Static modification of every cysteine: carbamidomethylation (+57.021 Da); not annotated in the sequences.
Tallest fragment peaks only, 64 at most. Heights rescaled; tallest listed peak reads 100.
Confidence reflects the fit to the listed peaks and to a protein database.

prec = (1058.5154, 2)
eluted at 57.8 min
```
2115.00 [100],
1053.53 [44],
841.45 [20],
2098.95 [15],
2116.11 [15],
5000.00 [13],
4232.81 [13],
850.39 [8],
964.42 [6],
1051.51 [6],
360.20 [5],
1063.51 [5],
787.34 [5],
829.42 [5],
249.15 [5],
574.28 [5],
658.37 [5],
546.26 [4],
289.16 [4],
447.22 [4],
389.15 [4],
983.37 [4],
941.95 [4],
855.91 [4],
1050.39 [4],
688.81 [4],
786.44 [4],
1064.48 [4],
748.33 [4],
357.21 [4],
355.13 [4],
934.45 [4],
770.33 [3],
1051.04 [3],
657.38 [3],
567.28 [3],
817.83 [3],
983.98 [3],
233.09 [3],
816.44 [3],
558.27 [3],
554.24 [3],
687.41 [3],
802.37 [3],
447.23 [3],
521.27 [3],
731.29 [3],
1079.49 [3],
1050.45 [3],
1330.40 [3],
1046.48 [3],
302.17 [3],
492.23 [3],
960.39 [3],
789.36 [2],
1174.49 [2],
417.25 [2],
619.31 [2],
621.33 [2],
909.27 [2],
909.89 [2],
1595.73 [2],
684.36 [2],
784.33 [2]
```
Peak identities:
ion	m/z
y2	289.16
y3	360.20
y4	447.23
y6	657.38
y8	841.45
y10	1053.53
b7	850.39
b8	964.42
b9	1063.51
b5-H2O	574.28
b9-NH3	1046.48
Leading candidate: LYSEVEENVPDPSPLSANR - 90%
Modifications: none
Calculated mass: 2115.0120 Da
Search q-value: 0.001
From protein: E3 ubiquitin-protein ligase (EDS130_LOCUS21662, A0A813TTJ1)
Residues: 709-727

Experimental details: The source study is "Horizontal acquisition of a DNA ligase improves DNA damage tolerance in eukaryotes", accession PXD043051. The sample comes from Adineta vaga. The sample: material: whole animal soluble protein extract. The digestion used trypsin. Recorded on timsTOF Pro.